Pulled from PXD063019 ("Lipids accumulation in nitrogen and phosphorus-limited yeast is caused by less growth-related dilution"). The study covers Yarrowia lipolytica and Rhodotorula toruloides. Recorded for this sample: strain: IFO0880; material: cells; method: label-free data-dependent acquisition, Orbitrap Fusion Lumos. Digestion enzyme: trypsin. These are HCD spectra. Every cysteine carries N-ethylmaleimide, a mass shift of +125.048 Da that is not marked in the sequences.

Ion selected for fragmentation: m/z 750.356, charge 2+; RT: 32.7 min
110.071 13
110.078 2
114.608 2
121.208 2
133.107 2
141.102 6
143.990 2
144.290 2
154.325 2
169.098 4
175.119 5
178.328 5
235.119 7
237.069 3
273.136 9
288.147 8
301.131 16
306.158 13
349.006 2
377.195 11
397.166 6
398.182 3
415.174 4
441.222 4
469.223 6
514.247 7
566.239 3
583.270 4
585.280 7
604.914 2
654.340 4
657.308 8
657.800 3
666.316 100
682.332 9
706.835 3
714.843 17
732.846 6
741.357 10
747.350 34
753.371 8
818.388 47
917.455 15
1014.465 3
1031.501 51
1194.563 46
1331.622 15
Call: APHYNVAPTGDMAR 99%
Modifications: none
Molecular formula: C64H98N20O20S
Explained intensity: 91%
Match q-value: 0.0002
Observed mass: 1498.697 Da
Residues whose order the peaks leave open: P8-D11, M12-A13
What each peak is:
110.071 13 immonium H
110.078 2 n/a
114.608 2 n/a
121.208 2 n/a
133.107 2 n/a
141.102 6 a2
143.990 2 n/a
144.290 2 n/a
154.325 2 n/a
169.098 4 b2
175.119 5 y1
178.328 5 n/a
235.119 7 PH internal
237.069 3 n/a
273.136 9 HY-28 internal
288.147 8 b3-18
301.131 16 HY internal
306.158 13 b3
349.006 2 n/a
377.195 11 y3
397.166 6 n/a
398.182 3 PHY internal
415.174 4 HYN internal
441.222 4 n/a
469.223 6 b4
514.247 7 HYNV internal
566.239 3 b5-17
583.270 4 b5
585.280 7 n/a
604.914 2 n/a
654.340 4 a6
657.308 8 y12-18^2
657.800 3 y12-17^2
666.316 100 y12^2
682.332 9 b6
706.835 3 n/a
714.843 17 y13^2
732.846 6 n/a
741.357 10 precursor-18^2
747.350 34 y7
753.371 8 b7
818.388 47 y8
917.455 15 y9
1014.465 3 y10-17
1031.501 51 y10
1194.563 46 y11
1331.622 15 y12